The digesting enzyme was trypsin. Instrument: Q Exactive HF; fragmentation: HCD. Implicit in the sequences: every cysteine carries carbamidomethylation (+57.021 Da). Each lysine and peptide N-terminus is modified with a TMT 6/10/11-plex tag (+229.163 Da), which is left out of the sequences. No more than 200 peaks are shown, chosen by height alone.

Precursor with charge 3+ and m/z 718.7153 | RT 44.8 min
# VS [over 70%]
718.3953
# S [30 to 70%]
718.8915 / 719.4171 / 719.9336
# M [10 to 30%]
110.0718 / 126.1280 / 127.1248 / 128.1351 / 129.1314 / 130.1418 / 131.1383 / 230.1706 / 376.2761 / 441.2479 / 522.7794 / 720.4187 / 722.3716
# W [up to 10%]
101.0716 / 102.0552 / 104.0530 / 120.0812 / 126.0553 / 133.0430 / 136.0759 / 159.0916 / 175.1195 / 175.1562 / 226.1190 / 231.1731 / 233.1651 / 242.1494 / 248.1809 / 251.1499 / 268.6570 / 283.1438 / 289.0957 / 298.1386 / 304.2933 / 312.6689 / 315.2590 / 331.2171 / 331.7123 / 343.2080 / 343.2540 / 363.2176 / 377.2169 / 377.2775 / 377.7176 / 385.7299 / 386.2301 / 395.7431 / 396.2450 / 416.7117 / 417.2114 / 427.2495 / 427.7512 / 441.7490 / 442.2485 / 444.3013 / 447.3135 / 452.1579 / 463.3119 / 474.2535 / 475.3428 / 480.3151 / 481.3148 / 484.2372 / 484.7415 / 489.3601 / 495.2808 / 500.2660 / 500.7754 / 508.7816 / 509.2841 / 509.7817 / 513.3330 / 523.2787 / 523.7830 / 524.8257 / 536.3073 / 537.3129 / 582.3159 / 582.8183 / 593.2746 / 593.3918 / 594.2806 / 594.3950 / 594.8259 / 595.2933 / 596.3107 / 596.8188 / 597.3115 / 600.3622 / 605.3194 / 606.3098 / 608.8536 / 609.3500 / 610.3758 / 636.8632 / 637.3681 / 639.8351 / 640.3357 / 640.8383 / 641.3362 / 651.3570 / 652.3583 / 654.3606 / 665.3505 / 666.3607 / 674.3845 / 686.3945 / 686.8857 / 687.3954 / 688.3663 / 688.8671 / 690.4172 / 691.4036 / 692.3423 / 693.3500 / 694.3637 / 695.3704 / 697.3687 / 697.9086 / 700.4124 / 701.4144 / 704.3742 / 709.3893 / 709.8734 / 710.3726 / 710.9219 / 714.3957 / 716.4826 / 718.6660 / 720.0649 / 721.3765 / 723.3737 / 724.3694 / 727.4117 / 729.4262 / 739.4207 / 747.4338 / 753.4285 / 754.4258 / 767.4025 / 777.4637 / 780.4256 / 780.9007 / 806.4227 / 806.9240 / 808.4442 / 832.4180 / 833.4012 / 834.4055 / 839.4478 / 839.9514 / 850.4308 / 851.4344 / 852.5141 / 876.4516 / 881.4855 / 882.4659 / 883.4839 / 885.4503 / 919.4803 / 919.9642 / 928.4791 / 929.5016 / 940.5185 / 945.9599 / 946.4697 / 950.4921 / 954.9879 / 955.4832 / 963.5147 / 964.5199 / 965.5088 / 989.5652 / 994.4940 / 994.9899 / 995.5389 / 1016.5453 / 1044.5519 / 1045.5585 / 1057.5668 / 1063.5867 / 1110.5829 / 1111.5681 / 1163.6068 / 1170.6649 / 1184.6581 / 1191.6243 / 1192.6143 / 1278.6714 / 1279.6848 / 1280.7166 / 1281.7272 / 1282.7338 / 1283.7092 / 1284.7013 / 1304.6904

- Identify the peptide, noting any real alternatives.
  LHICQYFLQGECK
Probability correct: 99%

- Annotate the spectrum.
  101.0716 imm(Q), 102.0552 imm(E), 110.0718 imm(H), 120.0812 imm(F), 126.1280 reporter, 127.1248 reporter, 128.1351 reporter, 129.1314 reporter, 130.1418 reporter, 131.1383 reporter, 133.0430 imm(C(cam)), 136.0759 imm(Y), 230.1706 whole tag, 231.1731 whole tag M+1, 242.1494 int. LQ, 251.1499 int. HI, 268.6570 y2(2+), 289.0957 int. CQ, 315.2590 a1, 343.2540 b1, 376.2761 y1, 377.2169 b4(2+), 377.2775 y1 M+1, 377.7176 b4(2+) M+1, 416.7117 y5-H2O(2+), 417.2114 y5-H2O(2+) M+1, 441.2479 b5(2+), 441.7490 b5(2+) M+1, 442.2485 b5(2+) M+2, 452.1579 int. CQY, 480.3151 b2, 481.3148 b2 M+1, 522.7794 b6(2+), 523.2787 b6(2+) M+1, 523.7830 b6(2+) M+2, 536.3073 y2, 537.3129 y2 M+1, 596.3107 b7(2+), 665.3505 y3, 722.3716 y4, 723.3737 y4 M+1, 753.4285 b4, 754.4258 b4 M+1, 832.4180 y5-H2O, 833.4012 y5-NH3, 834.4055 y5-NH3 M+1, 850.4308 y5, 851.4344 y5 M+1, 881.4855 b5, 963.5147 y6, 964.5199 y6 M+1, 1044.5519 b6, 1045.5585 b6 M+1, 1110.5829 y7, 1191.6243 b7
Likely also present: SYDVPPPPMEPDHPFYSNISK (4+), giving 463.3119 y2, 595.2933 b3, 694.3637 b4, 777.4637 y5, 1184.6581 y8